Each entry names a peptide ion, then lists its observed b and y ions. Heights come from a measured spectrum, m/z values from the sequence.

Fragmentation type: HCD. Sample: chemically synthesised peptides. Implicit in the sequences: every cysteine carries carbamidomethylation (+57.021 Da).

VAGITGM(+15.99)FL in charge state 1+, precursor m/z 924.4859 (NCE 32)
228.134 | 12.3 <b3>
279.170 | 27.8 <y2>
341.218 | 8.5 <b4>
426.206 | 35.9 <y3>
442.266 | 15.3 <b5>
483.227 | 30.0 <y4>
499.287 | 13.1 <b6>
584.275 | 100.0 <y5>
646.323 | 46.5 <b7>
697.359 | 8.5 <y6>
754.380 | 48.4 <y7>
793.391 | 38.7 <b8>
825.417 | 14.5 <y8>

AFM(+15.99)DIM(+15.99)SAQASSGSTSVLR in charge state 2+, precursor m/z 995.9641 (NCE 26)
175.119 | 8.8 <y1>
288.203 | 25.5 <y2>
366.148 | 14.7 <b3>
474.303 | 6.6 <y4>
481.175 | 37.5 <b4>
594.259 | 25.4 <b5>
662.383 | 6.0 <y6>
719.405 | 21.8 <y7>
741.295 | 23.4 <b6>
806.437 | 34.8 <y8>
886.911 | 9.0 <y17^2>
893.469 | 62.2 <y9>
899.364 | 18.9 <b8>
960.445 | 6.3 <y18^2>
964.506 | 100.0 <y10>
1027.422 | 9.5 <b9>
1092.564 | 51.3 <y11>
1098.459 | 18.7 <b10>
1163.601 | 22.6 <y12>
1250.634 | 52.2 <y13>
1397.669 | 42.0 <y14>

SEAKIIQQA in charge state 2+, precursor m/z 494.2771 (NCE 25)
217.082 | 92.8 <b2>
218.114 | 51.0 <y2>
288.119 | 12.3 <b3>
321.695 | 0.9 <b6^2>
346.172 | 17.8 <y3>
385.724 | 43.3 <b7^2>
416.214 | 11.2 <b4>
449.753 | 43.4 <b8^2>
450.761 | 1.3 <y8^2>
459.256 | 5.1 <y4>
529.298 | 32.7 <b5>
642.382 | 68.0 <b6>
700.435 | 11.2 <y6>
770.441 | 100.0 <b7>
771.472 | 82.9 <y7>
898.499 | 4.8 <b8>
900.515 | 1.2 <y8>

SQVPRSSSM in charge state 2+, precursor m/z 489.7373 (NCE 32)
150.058 | 6.1 <y1>
216.098 | 80.6 <b2>
237.090 | 2.9 <y2>
315.166 | 5.5 <b3>
332.658 | 0.9 <y6^2>
567.255 | 2.6 <y5>
664.308 | 100.0 <y6>
742.384 | 1.7 <b7>
763.377 | 43.5 <y7>
829.416 | 2.6 <b8>

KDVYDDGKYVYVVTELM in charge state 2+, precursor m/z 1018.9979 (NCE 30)
150.058 | 18.0 <y1>
244.129 | 13.9 <b2>
263.142 | 100.0 <y2>
343.198 | 27.1 <b3>
392.185 | 5.4 <y3>
493.233 | 16.9 <y4>
506.261 | 27.4 <b4>
542.751 | 5.5 <b9^2>
592.285 | 33.4 <b10^2>
592.301 | 33.4 <y5>
621.288 | 26.0 <b5>
673.817 | 25.0 <b11^2>
691.370 | 6.3 <y6>
723.351 | 63.1 <b12^2>
736.315 | 34.6 <b6>
772.885 | 48.7 <b13^2>
793.336 | 6.7 <b7>
823.409 | 27.8 <b14^2>
887.930 | 62.0 <b15^2>
921.431 | 21.3 <b8>
944.472 | 28.1 <b16^2>
1084.495 | 14.0 <b9>
1183.563 | 48.4 <b10>
1346.626 | 16.7 <b11>
1445.695 | 21.8 <b12>
1544.763 | 8.5 <b13>

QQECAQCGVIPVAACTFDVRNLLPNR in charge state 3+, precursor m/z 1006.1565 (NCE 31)
175.119 | 11.7 <y1>
257.124 | 11.0 <b2>
386.167 | 11.5 <b3>
386.215 | 6.8 <y3>
491.301 | 11.0 <y8^2>
617.235 | 5.0 <b5>
823.925 | 9.4 <y14^2>
921.986 | 100.0 <y16^2>
978.528 | 35.2 <y17^2>
981.595 | 13.0 <y8>
1028.062 | 8.3 <y18^2>
1056.573 | 46.7 <y19^2>
1136.588 | 44.3 <y20^2>
1200.617 | 18.9 <y21^2>
1236.136 | 13.0 <y22^2>
1316.127 | 13.0 <b23^2>
1316.151 | 13.0 <y23^2>
1380.673 | 18.2 <y24^2>

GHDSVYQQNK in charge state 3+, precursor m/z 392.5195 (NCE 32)
131.081 | 85.9 <y2^2>
147.113 | 100.0 <y1>
195.088 | 57.6 <b2>
195.111 | 16.1 <y3^2>
261.156 | 37.4 <y2>
310.115 | 53.1 <b3>
389.214 | 13.2 <y3>
390.206 | 10.1 <y6^2>
397.147 | 61.5 <b4>
496.215 | 38.9 <b5>
517.273 | 17.8 <y4>
680.336 | 12.4 <y5>

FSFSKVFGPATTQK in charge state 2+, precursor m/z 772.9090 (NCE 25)
147.113 | 14.2 <y1>
235.108 | 13.5 <b2>
275.171 | 7.4 <y2>
376.219 | 12.5 <y3>
382.176 | 7.4 <b3>
469.208 | 20.9 <b4>
477.267 | 11.1 <y4>
538.809 | 6.4 <y10^2>
582.325 | 19.7 <y11^2>
597.303 | 21.5 <b5>
645.357 | 22.4 <y6>
655.859 | 32.0 <y12^2>
696.372 | 63.0 <b6>
699.375 | 25.2 <y13^2>
699.856 | 7.1 <b13^2>
702.378 | 72.3 <y7>
843.440 | 39.2 <b7>
849.446 | 100.0 <y8>
900.461 | 16.6 <b8>
948.515 | 83.3 <y9>
1068.551 | 5.7 <b10>
1076.610 | 19.1 <y10>
1163.642 | 19.7 <y11>
1169.599 | 8.3 <b11>
1270.647 | 7.9 <b12>
1310.710 | 4.4 <y12>
1398.705 | 9.0 <b13>

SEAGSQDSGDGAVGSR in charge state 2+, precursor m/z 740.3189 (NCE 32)
175.119 | 9.3 <y1>
217.082 | 74.5 <b2>
262.151 | 3.8 <y2>
288.119 | 21.4 <b3>
319.172 | 59.2 <y3>
345.140 | 12.8 <b4>
418.241 | 24.2 <y4>
432.173 | 6.8 <b5>
489.278 | 7.4 <y5>
524.736 | 6.6 <y11^2>
546.299 | 55.3 <y6>
560.231 | 3.3 <b6>
568.252 | 3.0 <y12^2>
596.763 | 3.6 <y13^2>
632.282 | 11.1 <y14^2>
661.326 | 15.3 <y7>
718.348 | 51.6 <y8>
805.380 | 76.5 <y9>
920.407 | 100.0 <y10>
1048.465 | 37.4 <y11>
1135.497 | 31.3 <y12>
1192.519 | 42.0 <y13>
1263.556 | 20.9 <y14>

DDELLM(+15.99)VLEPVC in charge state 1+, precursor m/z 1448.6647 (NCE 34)
179.048 | 46.7 <y1>
231.061 | 11.6 <b2>
278.117 | 28.6 <y2>
360.104 | 70.1 <b3>
375.170 | 100.0 <y3>
473.188 | 88.4 <b4>
504.212 | 12.1 <y4>
586.272 | 69.5 <b5>
617.296 | 1.3 <y5>
733.307 | 76.2 <b6>
832.376 | 40.4 <b7>
945.460 | 9.4 <b8>
1074.502 | 2.2 <b9>

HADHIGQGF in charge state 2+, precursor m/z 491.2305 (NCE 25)
166.086 | 22.8 <y1>
209.103 | 12.5 <b2>
223.108 | 17.2 <y2>
316.151 | 9.1 <b6^2>
324.130 | 5.4 <b3>
351.166 | 6.0 <y3>
380.180 | 100.0 <b7^2>
408.188 | 11.3 <y4>
408.691 | 83.5 <b8^2>
461.189 | 34.8 <b4>
521.272 | 10.9 <y5>
574.273 | 45.4 <b5>
631.295 | 22.3 <b6>
658.331 | 5.1 <y6>
759.353 | 18.5 <b7>
773.358 | 11.8 <y7>
816.375 | 11.2 <b8>
844.395 | 26.2 <y8>

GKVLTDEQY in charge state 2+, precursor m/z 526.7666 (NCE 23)
182.081 | 86.8 <y1>
186.124 | 23.1 <b2>
285.192 | 11.1 <b3>
310.140 | 16.4 <y2>
372.200 | 6.4 <b7^2>
398.276 | 73.3 <b4>
436.230 | 14.5 <b8^2>
439.182 | 4.8 <y3>
499.324 | 29.6 <b5>
554.209 | 9.6 <y4>
614.351 | 18.1 <b6>
655.257 | 32.3 <y5>
743.393 | 32.3 <b7>
768.341 | 7.5 <y6>
867.409 | 9.3 <y7>
871.452 | 100.0 <b8>